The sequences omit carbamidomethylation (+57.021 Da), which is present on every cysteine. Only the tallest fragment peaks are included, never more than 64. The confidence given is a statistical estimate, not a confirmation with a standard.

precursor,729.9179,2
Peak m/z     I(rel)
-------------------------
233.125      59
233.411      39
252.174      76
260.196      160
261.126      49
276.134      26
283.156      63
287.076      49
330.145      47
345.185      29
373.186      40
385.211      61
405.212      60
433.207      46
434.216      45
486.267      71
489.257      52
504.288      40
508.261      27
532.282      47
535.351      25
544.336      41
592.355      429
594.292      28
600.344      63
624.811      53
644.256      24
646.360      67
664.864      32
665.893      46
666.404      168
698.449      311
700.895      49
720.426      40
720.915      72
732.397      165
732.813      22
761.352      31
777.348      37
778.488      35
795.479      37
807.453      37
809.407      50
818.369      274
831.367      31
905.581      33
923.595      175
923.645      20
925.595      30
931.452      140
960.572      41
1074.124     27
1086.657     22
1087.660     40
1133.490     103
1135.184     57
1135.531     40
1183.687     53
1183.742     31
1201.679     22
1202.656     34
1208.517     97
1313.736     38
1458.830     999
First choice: AGFPYPKPLVEIK
Confidence: 99%
Alternative assignments: none close
Chemical formula: C72H111N15O17 | Error: -4.8 ppm | Intensity explained: 47% | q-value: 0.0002 | Protein: Nucleotidyl transferase (Fjoh_0349, A5FN27) | Protein positions: 18-30
Annotated peaks: 260.196 -> y2, 276.134 -> b3, 373.186 -> b4, 486.267 -> b9(2+), 592.355 -> y10(2+), 665.893 -> y11(2+), 698.449 -> y6, 720.915 -> prec-H2O(2+), 905.581 -> y8-H2O, 923.595 -> y8, 1086.657 -> y9, 1183.687 -> y10, 1313.736 -> y11-NH3, 1458.830 -> prec

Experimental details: The material is from Flavobacterium johnsoniae. Outer membrane or OMV proteins digested by FASP with trypsin; nanoLC (C18 Aurora 25 cm, 60 min gradient) on timsTOF Pro with DDA-PASEF. Experimental condition: medium: CYE medium. Proteolysis was carried out with trypsin. Instrument of acquisition: timsTOF Pro.